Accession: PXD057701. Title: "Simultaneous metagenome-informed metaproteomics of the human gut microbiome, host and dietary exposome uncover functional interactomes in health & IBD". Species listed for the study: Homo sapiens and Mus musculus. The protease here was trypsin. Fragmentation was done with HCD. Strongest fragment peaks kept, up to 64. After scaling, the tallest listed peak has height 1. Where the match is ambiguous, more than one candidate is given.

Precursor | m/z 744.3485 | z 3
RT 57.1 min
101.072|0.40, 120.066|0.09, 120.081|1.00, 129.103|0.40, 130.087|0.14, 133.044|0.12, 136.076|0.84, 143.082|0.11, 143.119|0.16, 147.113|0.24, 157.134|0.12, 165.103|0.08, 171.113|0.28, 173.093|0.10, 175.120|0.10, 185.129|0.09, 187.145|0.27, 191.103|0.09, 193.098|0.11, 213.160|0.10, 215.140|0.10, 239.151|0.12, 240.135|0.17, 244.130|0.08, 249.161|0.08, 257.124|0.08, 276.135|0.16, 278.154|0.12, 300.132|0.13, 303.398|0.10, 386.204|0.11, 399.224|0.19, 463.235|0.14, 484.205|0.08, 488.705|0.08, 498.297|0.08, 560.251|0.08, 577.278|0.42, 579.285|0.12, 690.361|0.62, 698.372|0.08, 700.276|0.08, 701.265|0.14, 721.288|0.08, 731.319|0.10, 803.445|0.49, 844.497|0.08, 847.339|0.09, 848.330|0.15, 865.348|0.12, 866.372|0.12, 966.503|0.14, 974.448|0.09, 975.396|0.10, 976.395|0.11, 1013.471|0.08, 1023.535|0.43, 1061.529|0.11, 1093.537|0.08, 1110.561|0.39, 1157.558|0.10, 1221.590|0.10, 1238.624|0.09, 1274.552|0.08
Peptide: QKEN[Deamidated]GC[Carbamidomethyl]FQQSGYLLNNAMK
Certainty: secure, 98%
Mods: deamidation on N4 and carbamidomethylation on C6
Share of listed intensity explained: 69%
Protein match: Pregnancy zone protein (Pzp, Q61838)
Taxon: Mus musculus
Measured neutral mass: 2230.024 Da
Matched peaks:
m/z 120.081: F immonium
m/z 136.076: Y immonium
m/z 690.361: y6+
m/z 803.445: y7+
m/z 1023.535: y9+
m/z 577.278: y5+
m/z 129.103: y1-H2O+
m/z 101.072: a1+
m/z 1110.561: y10+
m/z 147.113: y1+
m/z 240.135: b2-NH3+
m/z 276.135: int. FQ
m/z 848.330: b7-NH3+
m/z 966.503: y8+
m/z 463.235: y4+
m/z 130.087: y1-NH3+
m/z 300.132: int. NNA
m/z 133.044: C(cam) immonium
m/z 278.154: y2+
m/z 865.348: b7+
m/z 239.151: b2-H2O+
m/z 976.395: b8-H2O+ iso1
m/z 386.204: b3+
m/z 1221.590: y11-NH3+
m/z 975.396: b8-H2O+
m/z 1238.624: y11+
m/z 847.339: b7-H2O+
m/z 1093.537: y10-NH3+
m/z 484.205: b4-NH3+
m/z 700.276: b6-H2O+
m/z 560.251: y5-NH3+
m/z 257.124: int. QQ